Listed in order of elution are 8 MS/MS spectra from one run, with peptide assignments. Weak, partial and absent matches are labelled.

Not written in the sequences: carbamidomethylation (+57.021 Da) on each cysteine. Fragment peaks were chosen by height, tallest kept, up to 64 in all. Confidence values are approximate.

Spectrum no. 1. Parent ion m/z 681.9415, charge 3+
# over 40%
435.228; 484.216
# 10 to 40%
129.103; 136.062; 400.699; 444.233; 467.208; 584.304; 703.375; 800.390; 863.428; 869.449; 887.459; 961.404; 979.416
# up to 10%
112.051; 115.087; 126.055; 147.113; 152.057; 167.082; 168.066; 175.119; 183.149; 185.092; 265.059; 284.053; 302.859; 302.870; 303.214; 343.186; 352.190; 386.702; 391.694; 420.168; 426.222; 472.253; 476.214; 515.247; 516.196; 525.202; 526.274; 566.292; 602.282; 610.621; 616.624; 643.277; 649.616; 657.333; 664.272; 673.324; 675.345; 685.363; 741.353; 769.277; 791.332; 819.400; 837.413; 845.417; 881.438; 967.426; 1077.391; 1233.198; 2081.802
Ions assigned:
y1 +K	147.113
y2 +R	303.214
y6	703.375
y6^2	352.190
y8 +PS(+79.97)	967.426
y8^2	484.216
b9	1077.391
y1-H2O	129.103
y6-H2O	685.363
y6-H2O^2	343.186
y7-H3PO4^2	386.702
y8-H3PO4	869.449
y8-H3PO4^2	435.228
y11-NH3^2	664.272
b5-H3PO4	515.247
b6-H3PO4	602.282
b7-H3PO4	769.277
b9-H3PO4	979.416
internal S(+79.97)P	265.059
Call: T(+79.97)SSKESS(+79.97)PIPS(+79.97)PTSDRK, 0.40; else TS(+79.97)SKESS(+79.97)PIPS(+79.97)PTSDRK, 0.20; else TSS(+79.97)KESS(+79.97)PIPS(+79.97)PTSDRK, 0.15; else TSSKES(+79.97)S(+79.97)PIPS(+79.97)PTSDRK, 0.15
Protein: Spectrin beta chain, non-erythrocytic 1 (SPTBN1, Q01082) | Species: Homo sapiens

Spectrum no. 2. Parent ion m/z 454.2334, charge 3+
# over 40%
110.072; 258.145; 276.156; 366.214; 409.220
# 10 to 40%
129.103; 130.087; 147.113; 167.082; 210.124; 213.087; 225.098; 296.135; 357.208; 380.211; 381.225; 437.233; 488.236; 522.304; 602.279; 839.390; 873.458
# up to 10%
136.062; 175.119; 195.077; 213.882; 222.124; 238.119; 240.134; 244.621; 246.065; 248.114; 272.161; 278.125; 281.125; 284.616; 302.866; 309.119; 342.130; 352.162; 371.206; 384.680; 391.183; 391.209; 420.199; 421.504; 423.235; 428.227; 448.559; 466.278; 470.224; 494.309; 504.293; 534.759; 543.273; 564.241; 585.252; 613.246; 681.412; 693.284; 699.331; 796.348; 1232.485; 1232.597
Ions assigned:
y1 +K	147.113
y2 +E	276.156
y3 +D	391.183
y4 +P	488.236
y4^2	244.621
y5 +N	602.279
y6 +P	699.331
y7^2 +S(-18.01)	384.680
y8 +A	839.390
y8^2	420.199
b2 +HS	225.098
b3 +A	296.135
b4 +I	409.220
b5 +L	522.304
b8^2 +AS(-18.01)P	380.211
b9 +N	873.458
b9^2	437.233
b11^2 +PD	543.273
y1-H2O	129.103
y1-NH3	130.087
y2-H2O	258.145
y4-H2O	470.224
y5-NH3	585.252
b3-H2O	278.125
b4-H2O	391.209
b5-H2O	504.293
b8-H2O^2	371.206
b9-H2O^2	428.227
b11-NH3^2	534.759
a4	381.225
a5	494.309
precursor-NH3^3	448.559
internal S(-18.01)P	167.082
internal PD	213.087
internal AS(-18.01)P	238.119
internal SAI	272.161
internal S(-18.01)PN	281.125
internal PDE	342.130
internal AS(-18.01)PN	352.162
immonium H	110.072
Call: HSAILAS(-18.01)PNPDEK, 0.90
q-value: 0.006 | Protein: Syntaxin-1A (STX1A, Q16623) | Species: Homo sapiens

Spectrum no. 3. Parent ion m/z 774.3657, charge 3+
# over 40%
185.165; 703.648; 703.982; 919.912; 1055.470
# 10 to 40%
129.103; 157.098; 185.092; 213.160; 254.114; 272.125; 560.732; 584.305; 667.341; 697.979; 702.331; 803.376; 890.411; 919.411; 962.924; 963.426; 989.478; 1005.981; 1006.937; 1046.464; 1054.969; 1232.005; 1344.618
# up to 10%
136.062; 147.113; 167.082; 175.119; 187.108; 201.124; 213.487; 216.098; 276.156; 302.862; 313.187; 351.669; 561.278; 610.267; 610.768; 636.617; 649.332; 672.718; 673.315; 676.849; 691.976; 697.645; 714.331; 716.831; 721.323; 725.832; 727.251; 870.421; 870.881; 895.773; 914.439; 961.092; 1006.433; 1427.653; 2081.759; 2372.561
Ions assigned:
y1 +K	147.113
y2 +E	276.156
y6	702.331
y6^2	351.669
y7 +T	803.376
y8 +S	890.411
y9 +V	989.478
y12 +PEE	1344.618
y15^2 +SKT(+79.97)	870.881
y16^2 +P	919.411
y17^2 +S	962.924
y18^2 +S	1006.433
y19^2 +P	1054.969
y19^3	703.648
b2 +IV	213.160
y1-H2O	129.103
y13-H3PO4	1427.653
y13-H3PO4^2	714.331
y16-H3PO4^2	870.421
y19-H3PO4^2	1005.981
y19-NH3^2	1046.464
a2	185.165
internal PSS-H2O	254.114
internal PSS	272.125
internal PSK	313.187
internal PSSPSK	584.305
y19^3 M+1	703.982
y17^2 M+1	963.426
y19^2 M+1	1055.470
Call: IVPSSPSKT(+79.97)PEEVSTPAEEEK, 0.98
Protein: Ankyrin-2 (ANK2, Q01484) | Species: Homo sapiens

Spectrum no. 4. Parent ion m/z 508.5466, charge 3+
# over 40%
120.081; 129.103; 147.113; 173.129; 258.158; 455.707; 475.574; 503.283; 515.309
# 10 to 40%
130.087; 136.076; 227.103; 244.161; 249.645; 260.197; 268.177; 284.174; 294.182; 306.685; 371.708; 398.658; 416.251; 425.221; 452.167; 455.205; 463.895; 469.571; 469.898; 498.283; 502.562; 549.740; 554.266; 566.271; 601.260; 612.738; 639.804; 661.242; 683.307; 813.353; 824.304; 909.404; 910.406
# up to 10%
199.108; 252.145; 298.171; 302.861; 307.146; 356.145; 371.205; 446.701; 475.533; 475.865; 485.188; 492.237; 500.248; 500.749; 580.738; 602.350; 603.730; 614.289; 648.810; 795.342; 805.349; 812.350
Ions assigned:
y1 +K	147.113
y5	601.260
b5	661.242
b6 +Y	824.304
y1-H2O	129.103
y1-NH3	130.087
y4-H3PO4	416.251
y5-H3PO4	503.283
y5-H3PO4^2	252.145
y6-H3PO4	602.350
y6-NH3	683.307
immonium F	120.081
immonium Y	136.076
Call: SFHCEYVSS(+79.97)LSK, 0.55; else SFHCEYVSSLS(+79.97)K, 0.20; else SFHCEYVS(+79.97)SLSK, 0.10; else other, 0.15
Protein: V-type proton ATPase subunit S1 (ATP6AP1, Q15904) | Species: Homo sapiens

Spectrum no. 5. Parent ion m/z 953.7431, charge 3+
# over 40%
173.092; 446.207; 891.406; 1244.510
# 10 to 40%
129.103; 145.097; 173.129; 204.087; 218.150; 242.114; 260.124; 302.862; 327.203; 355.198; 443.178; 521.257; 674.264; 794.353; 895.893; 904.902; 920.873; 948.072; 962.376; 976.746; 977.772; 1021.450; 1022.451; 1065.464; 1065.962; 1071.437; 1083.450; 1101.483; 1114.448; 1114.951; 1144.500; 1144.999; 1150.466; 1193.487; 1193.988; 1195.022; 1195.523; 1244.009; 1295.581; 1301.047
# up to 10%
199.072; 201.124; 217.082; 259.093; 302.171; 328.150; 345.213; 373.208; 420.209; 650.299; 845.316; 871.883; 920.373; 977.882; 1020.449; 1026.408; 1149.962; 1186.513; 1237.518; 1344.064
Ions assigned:
y17^2	920.373
y18^2 +D	977.882
y21^2 +SSV	1114.448
y22^2 +A	1149.962
y23^2 +S	1193.487
y24^2 +T	1244.009
y26^2 +SL	1344.064
b2 +TA	173.092
b3 +S	260.124
b4 +L	373.208
y21-H3PO4^2	1065.464
y23-H3PO4^2	1144.500
y24-H3PO4^2	1195.022
b3-H2O	242.114
b4-H2O	355.198
a2	145.097
a4	345.213
precursor-NH3^3	948.072
internal SLT	302.171
y17^2 M+1	920.873
y21-H3PO4^2 M+1	1065.962
y21^2 M+1	1114.951
y23-H3PO4^2 M+1	1144.999
y22^2 M+1	1150.466
y23^2 M+1	1193.988
y24-H3PO4^2 M+1	1195.523
y24^2 M+1	1244.510
Call: TASLTSASSVDGSRPQACTHSES(+79.97)SEGLG, 0.20; else TASLTSASSVDGSRPQACTHSESS(+79.97)EGLG, 0.20; else TASLTSASSVDGSRPQACTHS(+79.97)ESSEGLG, 0.20; else TASLTSASSVDGSRPQACT(+79.97)HSESSEGLG, 0.15; else other, 0.25

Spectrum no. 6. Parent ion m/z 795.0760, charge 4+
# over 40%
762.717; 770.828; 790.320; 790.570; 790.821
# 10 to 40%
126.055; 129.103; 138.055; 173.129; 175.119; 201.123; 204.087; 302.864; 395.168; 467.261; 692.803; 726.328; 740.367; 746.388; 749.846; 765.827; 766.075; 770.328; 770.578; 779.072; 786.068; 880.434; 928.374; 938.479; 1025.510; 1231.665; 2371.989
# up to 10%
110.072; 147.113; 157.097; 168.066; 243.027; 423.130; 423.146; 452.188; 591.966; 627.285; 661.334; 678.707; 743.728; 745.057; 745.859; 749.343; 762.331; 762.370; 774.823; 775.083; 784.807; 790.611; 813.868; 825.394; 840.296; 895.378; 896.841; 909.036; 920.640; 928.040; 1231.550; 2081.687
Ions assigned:
y1 +R	175.119
y5	627.285
y6 +I	740.367
y12^2	692.803
y13^2 +L	749.343
y14^2 +E	813.868
y23^3	909.036
y24^3 +G	928.040
b4	395.168
b5 +G	452.188
b15^2	840.296
b16^2 +L	896.841
precursor-H3PO4^4	770.328
precursor-H2O^4	790.320
precursor-NH3^4	790.570
immonium H	110.072
y13^2 M+1	749.846
precursor-H3PO4^4 M+1	770.578
precursor-H3PO4^4 M+2	770.828
precursor-NH3^4 M+1	790.821
y24^3 M+1	928.374
Call: EAGHGPGKDEM(+15.99)T(+79.97)DEELAEGEEEIDHAER via the M+1 peak, 0.70; else EAGHGP(+15.99)GKDEMT(+79.97)DEELAEGEEEIDHAER via the M+1 peak, 0.20
Protein: Plasma membrane calcium-transporting ATPase 3 (ATP2B3, Q16720) | Species: Homo sapiens

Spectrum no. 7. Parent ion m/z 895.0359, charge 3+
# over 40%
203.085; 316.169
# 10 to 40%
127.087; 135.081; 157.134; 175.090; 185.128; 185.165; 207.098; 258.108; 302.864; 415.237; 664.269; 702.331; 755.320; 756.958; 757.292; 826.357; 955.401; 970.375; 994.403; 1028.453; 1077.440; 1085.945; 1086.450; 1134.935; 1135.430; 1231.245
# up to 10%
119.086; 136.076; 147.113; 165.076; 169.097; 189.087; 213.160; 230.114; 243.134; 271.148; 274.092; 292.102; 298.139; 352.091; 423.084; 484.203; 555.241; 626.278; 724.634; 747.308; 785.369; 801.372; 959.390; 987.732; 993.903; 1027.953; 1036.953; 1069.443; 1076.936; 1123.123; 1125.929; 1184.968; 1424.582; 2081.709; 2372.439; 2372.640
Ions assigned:
y1 +K	147.113
y6	702.331
y8 +ST(+79.97)	970.375
y9 +V	1069.443
y11^2 +EE	664.269
y12 +P	1424.582
y16^2	959.390
y19^2 +PSS(+79.97)	1134.935
b2 +AM	203.085
b3 +I	316.169
b4 +V	415.237
y7-H3PO4	785.369
y17-H3PO4^2	993.903
y19-H3PO4^2	1085.945
y19-H2O^2	1125.929
a2	175.090
internal PAE	298.139
internal PSS(+79.97)	352.091
y17-H3PO4^2 M+1	994.403
y19-H3PO4^2 M+1	1086.450
y19^2 M+1	1135.430
Call: AMIVPSS(+79.97)PSKT(+79.97)PEEVST(+79.97)PAEEEK, 0.60; else AMIVPSS(+79.97)PS(+79.97)KTPEEVST(+79.97)PAEEEK, 0.25; else AMIVPSS(+79.97)PSKT(+79.97)PEEVS(+79.97)TPAEEEK, 0.05
Protein: Ankyrin-2 (ANK2, Q01484) | Species: Homo sapiens

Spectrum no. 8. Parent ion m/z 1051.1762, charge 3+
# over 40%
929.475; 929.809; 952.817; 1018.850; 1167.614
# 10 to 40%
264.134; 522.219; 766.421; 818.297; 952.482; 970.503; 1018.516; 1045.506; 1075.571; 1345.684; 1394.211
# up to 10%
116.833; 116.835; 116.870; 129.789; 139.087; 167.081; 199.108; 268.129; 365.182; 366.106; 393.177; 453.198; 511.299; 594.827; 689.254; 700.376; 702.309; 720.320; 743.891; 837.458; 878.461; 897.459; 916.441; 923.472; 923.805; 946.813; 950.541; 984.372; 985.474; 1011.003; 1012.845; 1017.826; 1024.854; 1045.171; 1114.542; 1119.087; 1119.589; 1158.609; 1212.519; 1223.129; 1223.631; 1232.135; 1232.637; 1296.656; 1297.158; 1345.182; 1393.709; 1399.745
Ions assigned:
y5	511.299
y8 +PAS	766.421
y9 +A	837.458
y10 +L	950.541
y12^2 +HT	594.827
y14 +PN	1399.745
y14^2	700.376
y15^2 +S	743.891
y18^2 +PTA	878.461
y20^2 +PS	970.503
y22^2 +PL	1075.571
y23^2 +S	1119.087
y24^2 +P	1167.614
y25^2 +E	1232.135
y26^2 +E	1296.656
y27^2 +P	1345.182
y28^2 +P	1393.709
y28^3	929.475
b2 +TP	199.108
b3 +S(+79.97)	366.106
b6 +PPE	689.254
b7 +E	818.297
b11	1212.519
y24-H2O^2	1158.609
y25-H2O^2	1223.129
y25-NH3^2	1223.631
b3-H3PO4	268.129
b4-H3PO4	365.182
b7-H3PO4	720.320
b9-H2O	984.372
b11-H3PO4	1114.542
precursor-H3PO4^3	1018.516
precursor-H2O^3	1045.171
precursor-NH3^3	1045.506
internal PPEE	453.198
y28^3 M+1	929.809
precursor-H3PO4^3 M+1	1018.850
y23^2 M+1	1119.589
y25^2 M+1	1232.637
y26^2 M+1	1297.158
y27^2 M+1	1345.684
y28^2 M+1	1394.211
Call: TPS(+79.97)PPEEPSPLPSPTASPNHTLAPASPAPAR, 0.85; else T(+79.97)PSPPEEPSPLPSPTASPNHTLAPASPAPAR, 0.10
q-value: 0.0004 | Protein: Amphiphysin (AMPH, P49418) | Species: Homo sapiens

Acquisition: In terms of species, the sample is from Homo sapiens. Conditions of this sample: material: brain tissue, entorhinal cortex; clinical group: Alzheimer's disease (Braak stage III-IV); extract: Fe(III)-IMAC phosphopeptide enrichment. Digestion: trypsin. The instrument in this experiment was Q Exactive HF; ions were fragmented by HCD.